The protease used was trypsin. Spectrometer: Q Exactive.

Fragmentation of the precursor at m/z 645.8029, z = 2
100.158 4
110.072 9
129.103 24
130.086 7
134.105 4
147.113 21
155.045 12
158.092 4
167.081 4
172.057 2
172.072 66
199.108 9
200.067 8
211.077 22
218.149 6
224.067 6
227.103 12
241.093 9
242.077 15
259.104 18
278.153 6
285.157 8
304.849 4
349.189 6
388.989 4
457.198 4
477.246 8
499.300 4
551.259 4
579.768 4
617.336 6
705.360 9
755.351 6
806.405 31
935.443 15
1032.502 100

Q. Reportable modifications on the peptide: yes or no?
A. No, none to report.

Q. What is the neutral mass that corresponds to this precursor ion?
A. M = (m/z − 1.00728) × 2 = 1289.591 Da.

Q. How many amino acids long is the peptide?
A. Number of residues: 12.

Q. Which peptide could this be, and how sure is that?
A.
1. NGSPETEVQAMK [0.99]

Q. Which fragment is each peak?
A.
129.103	y1-H2O
130.086	y1-NH3
147.113	y1
155.045	b2-NH3
172.072	b2
199.108	int PE-CO
227.103	int PE
241.093	b3-H2O
242.077	b3-NH3
259.104	b3
278.153	y2
349.189	y3
477.246	y4
551.259	y10-H2O++
705.360	y6
806.405	y7
935.443	y8
1032.502	y9

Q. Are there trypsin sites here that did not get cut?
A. No missed cleavages.

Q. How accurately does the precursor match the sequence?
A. m/z calculated: 645.8034. Resulting error: -0.7 ppm.